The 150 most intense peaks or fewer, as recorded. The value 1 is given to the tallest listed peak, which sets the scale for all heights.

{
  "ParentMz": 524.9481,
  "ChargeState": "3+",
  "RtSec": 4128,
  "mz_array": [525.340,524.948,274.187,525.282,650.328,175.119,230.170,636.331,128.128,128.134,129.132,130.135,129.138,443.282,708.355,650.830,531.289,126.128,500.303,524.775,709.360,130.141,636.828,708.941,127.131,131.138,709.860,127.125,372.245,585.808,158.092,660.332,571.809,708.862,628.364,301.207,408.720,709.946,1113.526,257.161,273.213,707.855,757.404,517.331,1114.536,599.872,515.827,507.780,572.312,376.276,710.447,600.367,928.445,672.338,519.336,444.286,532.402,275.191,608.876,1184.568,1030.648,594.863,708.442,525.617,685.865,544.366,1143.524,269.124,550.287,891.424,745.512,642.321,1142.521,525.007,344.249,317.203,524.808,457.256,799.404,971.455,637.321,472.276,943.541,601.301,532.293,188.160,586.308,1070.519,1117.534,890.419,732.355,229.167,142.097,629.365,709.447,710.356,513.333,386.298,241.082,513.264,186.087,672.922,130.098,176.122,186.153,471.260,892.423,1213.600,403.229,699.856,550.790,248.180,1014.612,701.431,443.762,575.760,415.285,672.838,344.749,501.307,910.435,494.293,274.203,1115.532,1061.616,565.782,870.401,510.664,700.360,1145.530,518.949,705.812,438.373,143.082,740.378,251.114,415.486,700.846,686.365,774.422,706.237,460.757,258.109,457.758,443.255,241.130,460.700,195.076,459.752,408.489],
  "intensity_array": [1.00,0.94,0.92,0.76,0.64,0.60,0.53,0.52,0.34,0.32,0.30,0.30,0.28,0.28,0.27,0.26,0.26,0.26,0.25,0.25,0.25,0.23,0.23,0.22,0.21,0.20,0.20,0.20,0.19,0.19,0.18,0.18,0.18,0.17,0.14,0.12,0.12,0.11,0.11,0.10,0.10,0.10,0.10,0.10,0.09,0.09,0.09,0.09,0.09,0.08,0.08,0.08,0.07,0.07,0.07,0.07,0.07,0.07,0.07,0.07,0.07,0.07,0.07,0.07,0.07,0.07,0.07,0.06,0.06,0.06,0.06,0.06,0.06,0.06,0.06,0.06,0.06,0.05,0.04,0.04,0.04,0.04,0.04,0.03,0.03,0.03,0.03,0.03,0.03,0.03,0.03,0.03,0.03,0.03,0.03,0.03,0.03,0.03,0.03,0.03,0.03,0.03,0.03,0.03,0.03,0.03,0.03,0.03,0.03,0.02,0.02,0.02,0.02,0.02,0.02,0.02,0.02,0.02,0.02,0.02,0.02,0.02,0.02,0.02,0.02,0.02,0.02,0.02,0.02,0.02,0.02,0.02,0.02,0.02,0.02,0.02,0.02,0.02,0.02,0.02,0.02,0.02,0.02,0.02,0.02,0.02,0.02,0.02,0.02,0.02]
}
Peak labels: 175.119 y1+ | 274.187 y2+ | 403.229 y3+ | 531.289 y5+ | 660.332 y6+ | 408.720 y7++ | 565.782 y10++ | 601.301 y11++ | 301.207 b1+ | 372.245 b2+ | 443.282 b3+ | 500.303 b4+ | 628.364 b5+ | 757.404 b6+ | 457.256 b7++ | 550.287 b9++ | 585.808 b10++ | 650.328 b11++ | 699.856 b12++ | 158.092 y1-NH3+ | 257.161 y2-NH3+ | 642.321 y6-H2O+ | 799.404 y7-NH3+ | 928.445 y8-NH3+ | 1113.526 y10-NH3+ | 1184.568 y11-NH3+ | 740.378 b6-NH3+ | 513.264 b8-NH3++ | 273.213 a1+ | 344.249 a2+ | 415.285 a3+ | 600.367 a5+ | 518.949 parent-H2O+++ | 524.948 parent+++ | 143.082 internal AA | 186.087 internal GQ | 258.109 internal QE | 230.170 tag ion | 126.128 tag reporter | 127.125 tag reporter | 127.131 tag reporter | 128.128 tag reporter | 128.134 tag reporter | 129.132 tag reporter | 129.138 tag reporter | 130.135 tag reporter | 130.141 tag reporter | 131.138 tag reporter | 176.122 y1+ 13C | 275.191 y2+ 13C | 444.286 b3+ 13C | 457.758 b7++ 13C | 501.307 b4+ 13C | 525.282 parent+++ 13C | 525.617 parent+++ 13C2 | 532.293 y5+ 13C | 550.790 b9++ 13C | 586.308 b10++ 13C | 629.365 b5+ 13C | 650.830 b11++ 13C | 700.360 b12++ 13C | 1114.536 y10-NH3+ 13C | 1115.532 y10-NH3+ 13C2
Call: [TMT6plex]-AAAGQEREGAEVR
Reliability: 0.99
Modifications: a TMT 6/10/11-plex tag on the N-terminus; Molecular formula: C61[13C]4H110N21[15N]O23; Error: +0.4 ppm; Share of listed intensity explained: 63%; Bonds covered: 12 of 12; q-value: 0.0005; From protein: EH domain-binding protein 1-like protein 1 (EHBP1L1, Q8N3D4); Precursor neutral mass: 1571.822 Da

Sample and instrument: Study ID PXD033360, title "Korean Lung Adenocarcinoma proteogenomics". The origin of the sample is Homo sapiens. Sample details: material: lung tissue; clinical group: never-smoker lung adenocarcinoma without EGFR or ALK alteration; extract: tryptic peptides, high-pH reversed-phase fraction, global proteome; fraction: 7. Protease for the digest: trypsin. Fragmentation: HCD; instrument: Q Exactive.